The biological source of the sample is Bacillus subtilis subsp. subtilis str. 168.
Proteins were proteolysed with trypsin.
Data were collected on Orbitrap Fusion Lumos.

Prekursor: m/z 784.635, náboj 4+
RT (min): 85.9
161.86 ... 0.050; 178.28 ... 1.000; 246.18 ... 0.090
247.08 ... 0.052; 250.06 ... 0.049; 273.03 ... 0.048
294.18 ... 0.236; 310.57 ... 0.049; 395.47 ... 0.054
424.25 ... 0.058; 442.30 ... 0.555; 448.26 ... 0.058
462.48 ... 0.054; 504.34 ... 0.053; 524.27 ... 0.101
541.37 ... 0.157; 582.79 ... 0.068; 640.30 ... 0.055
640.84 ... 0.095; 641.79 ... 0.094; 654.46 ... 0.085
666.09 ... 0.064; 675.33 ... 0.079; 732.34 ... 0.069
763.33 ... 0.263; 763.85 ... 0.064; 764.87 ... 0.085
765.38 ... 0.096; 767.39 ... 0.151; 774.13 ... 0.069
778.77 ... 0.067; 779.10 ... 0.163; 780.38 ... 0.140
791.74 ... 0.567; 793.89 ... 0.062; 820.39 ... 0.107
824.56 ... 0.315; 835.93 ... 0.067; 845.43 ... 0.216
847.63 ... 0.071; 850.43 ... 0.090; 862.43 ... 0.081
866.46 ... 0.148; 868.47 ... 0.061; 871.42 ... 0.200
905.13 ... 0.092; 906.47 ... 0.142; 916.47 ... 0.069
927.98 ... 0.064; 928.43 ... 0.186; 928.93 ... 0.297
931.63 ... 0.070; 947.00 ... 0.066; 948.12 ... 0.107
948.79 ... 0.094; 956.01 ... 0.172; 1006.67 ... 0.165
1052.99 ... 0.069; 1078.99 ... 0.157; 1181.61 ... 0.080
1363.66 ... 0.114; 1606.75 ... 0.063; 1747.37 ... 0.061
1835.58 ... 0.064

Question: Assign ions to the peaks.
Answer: 294.18: y2 +FK, 524.27: y4 +TE, 767.39: y6 +KD, 866.46: y7 +V, 1181.61: y10 +SDI, 640.84: y11++ +V, 791.74: y20+++, 862.43: y22+++ +PD, 905.13: y23+++ +K, 763.33: b7, 641.79: b11++, 763.85: b13++ +ML, 820.39: b14++ +L, 928.43: b16++ +TD, 1078.99: b19++ +VSD, 871.42: b23+++, 948.12: b25+++ +TE, 582.79: y10-NH3++, 780.38: parent-NH3++++, 928.93: b16++ isotope

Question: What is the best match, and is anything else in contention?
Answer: YGSDKPDTRFDMLLTDVSDIVKDTEFK (confidence 99%)

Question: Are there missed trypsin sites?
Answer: Missed after R9 and K22; count 2.